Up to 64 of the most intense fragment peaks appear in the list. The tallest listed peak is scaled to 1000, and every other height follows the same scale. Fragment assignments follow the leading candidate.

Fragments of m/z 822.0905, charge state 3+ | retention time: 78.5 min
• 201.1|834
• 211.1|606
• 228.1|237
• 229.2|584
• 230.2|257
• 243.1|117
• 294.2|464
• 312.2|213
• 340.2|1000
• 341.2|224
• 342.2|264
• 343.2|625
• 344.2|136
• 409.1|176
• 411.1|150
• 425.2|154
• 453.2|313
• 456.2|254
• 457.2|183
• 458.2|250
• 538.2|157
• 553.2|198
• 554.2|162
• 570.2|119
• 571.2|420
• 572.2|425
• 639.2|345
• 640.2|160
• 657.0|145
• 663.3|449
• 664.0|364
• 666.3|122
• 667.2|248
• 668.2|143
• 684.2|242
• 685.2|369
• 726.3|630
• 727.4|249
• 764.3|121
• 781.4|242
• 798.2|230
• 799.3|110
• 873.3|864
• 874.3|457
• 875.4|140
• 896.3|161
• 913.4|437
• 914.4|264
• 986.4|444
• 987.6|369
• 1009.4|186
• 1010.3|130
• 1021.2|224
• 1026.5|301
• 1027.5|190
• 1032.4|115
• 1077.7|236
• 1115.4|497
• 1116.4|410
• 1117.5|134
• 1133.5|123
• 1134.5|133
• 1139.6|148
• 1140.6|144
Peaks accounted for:
mz,ion
201.1,a2
229.2,b2
294.2,y2
342.2,b3
409.1,y3
456.2,b4
538.2,y4
553.2,b5-H2O
570.2,b10²⁺
571.2,b5
639.2,y5
640.2,y5+i
663.3,y11²⁺
666.3,b6-H2O or b12-H2O²⁺
684.2,b6
726.3,y6
727.4,y6+i
781.4,b7-NH3
798.2,b7
799.3,b7+i
873.3,y7
874.3,y7+i
896.3,b8-NH3
913.4,b8 or b16²⁺
986.4,y8
1009.4,b9-NH3
1010.3,b9-NH3+i
1026.5,b9
1027.5,b9+i
1115.4,y9
1116.4,y9+i
1139.6,b10
Assignment: DILNDINDILPLEIFSTEDFK
Probability correct: 99%
Lower-ranked matches: none
PTMs: none | Cleavages seen: 16 of 20 | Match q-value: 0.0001 | Neutral mass: 2463.250 Da

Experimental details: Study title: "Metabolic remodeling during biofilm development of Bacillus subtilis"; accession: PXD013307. The sample was sourced from Bacillus subtilis subsp. subtilis NCIB 3610 = ATCC 6051 = DSM 10. Peptides were generated by digestion with trypsin. Tandem mass spectra were obtained by HCD. Fragment m/z values are accurate only to about 0.5.